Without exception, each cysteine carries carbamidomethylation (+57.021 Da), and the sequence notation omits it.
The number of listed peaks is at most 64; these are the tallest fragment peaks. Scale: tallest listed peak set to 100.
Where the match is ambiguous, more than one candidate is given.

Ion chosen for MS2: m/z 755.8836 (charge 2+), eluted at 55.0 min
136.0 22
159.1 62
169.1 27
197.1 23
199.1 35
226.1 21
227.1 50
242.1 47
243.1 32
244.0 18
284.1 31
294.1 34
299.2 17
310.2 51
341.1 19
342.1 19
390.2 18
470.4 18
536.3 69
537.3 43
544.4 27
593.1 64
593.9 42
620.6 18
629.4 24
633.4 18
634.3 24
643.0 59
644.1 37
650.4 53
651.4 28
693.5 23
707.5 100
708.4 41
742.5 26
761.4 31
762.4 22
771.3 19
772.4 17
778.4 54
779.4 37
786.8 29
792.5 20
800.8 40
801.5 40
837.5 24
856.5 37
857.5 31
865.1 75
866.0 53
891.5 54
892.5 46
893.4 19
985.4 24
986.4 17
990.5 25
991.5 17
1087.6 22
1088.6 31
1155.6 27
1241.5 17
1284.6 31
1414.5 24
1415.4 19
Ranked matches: {"IIEGLQDLDDDVR[+10.0083]": "high"}
Molecular formula: C57[13C]6H105N13[15N]4O25
Precursor mass error: -1.6 ppm
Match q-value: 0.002
Protein: TATA-binding protein-associated factor 172 (BTAF1, O14981)
Organism: Homo sapiens
Precursor neutral mass: 1509.753 Da
Residues the ladder does not order: G4-L5, Q6-D7, V12-R13
Labelled peaks:
- 199.1: a2
- 227.1: b2
- 284.1: y2
- 629.4: y5
- 643.0: y11(2+)
- 742.5: y6
- 985.4: y8
- 986.4: y8+i
- 1155.6: y10
- 1284.6: y11

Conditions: The sample derives from Homo sapiens. Recorded for this sample: strain: HEK293 Flp-In T-REx; material: whole cell lysate; medium: SILAC DMEM high glucose with 10% dialyzed FBS; time: 72 h after siRNA transfection; silac mix: TRABD siRNA versus non-targeting siRNA. Digestion: trypsin. Measured on Orbitrap Ascend (HCD). Fragment masses are of low resolution, good to about 0.5 m/z.